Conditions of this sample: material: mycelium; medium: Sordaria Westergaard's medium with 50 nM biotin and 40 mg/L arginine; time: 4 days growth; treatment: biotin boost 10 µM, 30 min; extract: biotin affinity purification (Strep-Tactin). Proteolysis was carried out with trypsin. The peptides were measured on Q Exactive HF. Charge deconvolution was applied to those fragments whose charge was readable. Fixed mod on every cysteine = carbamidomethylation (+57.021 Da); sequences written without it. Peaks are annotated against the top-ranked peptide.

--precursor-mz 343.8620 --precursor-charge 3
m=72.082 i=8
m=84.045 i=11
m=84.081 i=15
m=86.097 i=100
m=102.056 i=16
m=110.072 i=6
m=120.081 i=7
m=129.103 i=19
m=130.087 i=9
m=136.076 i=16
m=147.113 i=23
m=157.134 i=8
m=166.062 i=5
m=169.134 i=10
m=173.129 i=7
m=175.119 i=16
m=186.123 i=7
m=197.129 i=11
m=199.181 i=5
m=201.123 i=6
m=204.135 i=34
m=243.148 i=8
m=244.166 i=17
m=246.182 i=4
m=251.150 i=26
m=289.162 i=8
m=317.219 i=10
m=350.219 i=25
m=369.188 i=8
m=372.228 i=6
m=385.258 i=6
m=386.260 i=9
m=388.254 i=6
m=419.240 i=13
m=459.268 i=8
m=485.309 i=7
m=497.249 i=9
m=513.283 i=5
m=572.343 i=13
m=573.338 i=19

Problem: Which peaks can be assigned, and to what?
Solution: immonium V at 72.08 | immonium E-H2O at 84.05 | immonium K-NH3 at 84.08 | immonium L/I at 86.10 | immonium E at 102.06 | immonium H at 110.07 | y1-H2O at 129.10 | y1-NH3 at 130.09 | immonium Y at 136.08 | y1 at 147.11 | y2-H2O at 186.12 | y2 at 204.14 | b2 at 251.15 | y3 at 317.22 | b3 at 350.22 | y4 at 388.25 | b4 at 513.28

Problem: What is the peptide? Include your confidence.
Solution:
- IHVYEAIGK (0.99)